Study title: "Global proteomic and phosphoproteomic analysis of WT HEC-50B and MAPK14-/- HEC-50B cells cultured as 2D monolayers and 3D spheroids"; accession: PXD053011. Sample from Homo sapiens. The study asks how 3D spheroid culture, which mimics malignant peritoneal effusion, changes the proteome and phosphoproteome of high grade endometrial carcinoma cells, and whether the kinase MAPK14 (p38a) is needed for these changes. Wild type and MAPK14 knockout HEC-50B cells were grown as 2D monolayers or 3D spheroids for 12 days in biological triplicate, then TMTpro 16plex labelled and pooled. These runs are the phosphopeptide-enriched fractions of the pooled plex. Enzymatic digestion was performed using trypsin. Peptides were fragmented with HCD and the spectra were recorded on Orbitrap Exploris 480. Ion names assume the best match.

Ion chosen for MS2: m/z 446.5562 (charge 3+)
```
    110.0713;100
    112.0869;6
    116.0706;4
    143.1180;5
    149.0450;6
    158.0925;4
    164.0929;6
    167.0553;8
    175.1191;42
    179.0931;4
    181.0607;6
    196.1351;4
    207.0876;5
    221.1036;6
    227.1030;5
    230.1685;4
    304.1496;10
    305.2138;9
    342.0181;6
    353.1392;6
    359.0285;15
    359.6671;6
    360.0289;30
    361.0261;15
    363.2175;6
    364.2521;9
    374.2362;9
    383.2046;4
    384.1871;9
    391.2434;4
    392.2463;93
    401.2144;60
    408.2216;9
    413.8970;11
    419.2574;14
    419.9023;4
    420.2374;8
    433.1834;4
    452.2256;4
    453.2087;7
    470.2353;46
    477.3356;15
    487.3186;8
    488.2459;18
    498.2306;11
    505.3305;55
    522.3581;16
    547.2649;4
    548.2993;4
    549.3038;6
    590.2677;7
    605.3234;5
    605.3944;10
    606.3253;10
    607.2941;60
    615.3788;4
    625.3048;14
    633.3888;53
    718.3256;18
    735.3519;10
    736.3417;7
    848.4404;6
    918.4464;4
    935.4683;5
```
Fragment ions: 175.12 = y1 +R; 401.21 = y3 +PE; 353.14 = y5^2 +HS[Phospho]; 392.25 = b1 +[TMTpro]-S; 505.33 = b2 +I; 633.39 = b3 +Q; 158.09 = y1-NH3; 383.20 = y3-H2O; 384.19 = y3-NH3; 470.24 = y4-H3PO4; 607.29 = y5-H3PO4; 304.15 = y5-H3PO4^2; 735.35 = y6-H3PO4; 848.44 = y7-H3PO4; 487.32 = b2-H2O; 615.38 = b3-H2O; 420.24 = b5-H3PO4^2; 364.25 = a1; 477.34 = a2; 605.39 = a3; 413.90 = p-H3PO4^3; 227.10 = internal PE; 110.07 = H immonium; 112.09 = R-NH3 immonium; 305.21 = cleaved tag
Call: [TMTpro]-SIQHS[Phospho]PER 99%
PTMs: a TMTpro tag on the N-terminus and phosphorylation on S5 | Backbone bonds with an ion: 5 of 7 | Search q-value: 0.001 | Protein match: Bcl-2-associated transcription factor 1 (BCLAF1, Q9NYF8) | Position in protein: 264-271 | Organism: Homo sapiens | Neutral mass: 1336.647 Da